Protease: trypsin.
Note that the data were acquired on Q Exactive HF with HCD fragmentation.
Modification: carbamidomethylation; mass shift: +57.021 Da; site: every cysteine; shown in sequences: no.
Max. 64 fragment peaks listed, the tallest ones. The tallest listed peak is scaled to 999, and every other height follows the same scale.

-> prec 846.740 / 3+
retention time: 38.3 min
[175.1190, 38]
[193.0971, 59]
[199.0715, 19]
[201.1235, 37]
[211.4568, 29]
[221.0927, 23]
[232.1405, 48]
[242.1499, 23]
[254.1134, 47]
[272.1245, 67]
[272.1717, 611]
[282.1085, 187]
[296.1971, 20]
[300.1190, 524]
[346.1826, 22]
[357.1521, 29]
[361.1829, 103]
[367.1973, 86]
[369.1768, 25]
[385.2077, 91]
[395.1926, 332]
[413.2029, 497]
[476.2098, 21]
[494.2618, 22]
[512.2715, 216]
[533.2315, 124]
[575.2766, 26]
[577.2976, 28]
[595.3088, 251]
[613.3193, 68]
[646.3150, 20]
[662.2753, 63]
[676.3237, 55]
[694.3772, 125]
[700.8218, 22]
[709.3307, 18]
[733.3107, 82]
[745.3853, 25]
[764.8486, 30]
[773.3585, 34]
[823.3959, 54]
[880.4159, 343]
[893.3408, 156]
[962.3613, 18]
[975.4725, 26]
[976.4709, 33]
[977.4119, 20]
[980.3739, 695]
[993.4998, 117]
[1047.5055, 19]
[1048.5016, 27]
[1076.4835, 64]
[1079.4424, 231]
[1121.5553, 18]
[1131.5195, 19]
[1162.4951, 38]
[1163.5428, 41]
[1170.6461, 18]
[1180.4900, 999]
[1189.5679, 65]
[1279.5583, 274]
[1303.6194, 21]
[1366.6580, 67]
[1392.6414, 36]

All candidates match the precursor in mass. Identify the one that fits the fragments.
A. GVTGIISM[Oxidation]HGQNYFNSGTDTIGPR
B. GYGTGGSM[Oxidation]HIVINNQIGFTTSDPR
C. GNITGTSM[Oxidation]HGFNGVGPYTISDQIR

B fits best. b and y ions matched: 2 for A, 15 for B and 2 for C.

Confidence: confident, 99%
Explained peaks:
175.1190: y1+
193.0971: a2+
221.0927: b2+
272.1717: y2+
282.1085: SDP-H2O internal
300.1190: SDP internal
357.1521: NNQ internal
575.2766: y5+
676.3237: y6+
700.8218: b14-NH3++
709.3307: b14++
764.8486: b15-NH3++
773.3585: b15++
823.3959: y7+
880.4159: y8+
976.4709: y9-NH3+
977.4119: b10+
993.4998: y9+
1076.4835: b11+
1121.5553: y10+
1189.5679: b12+
1303.6194: b13+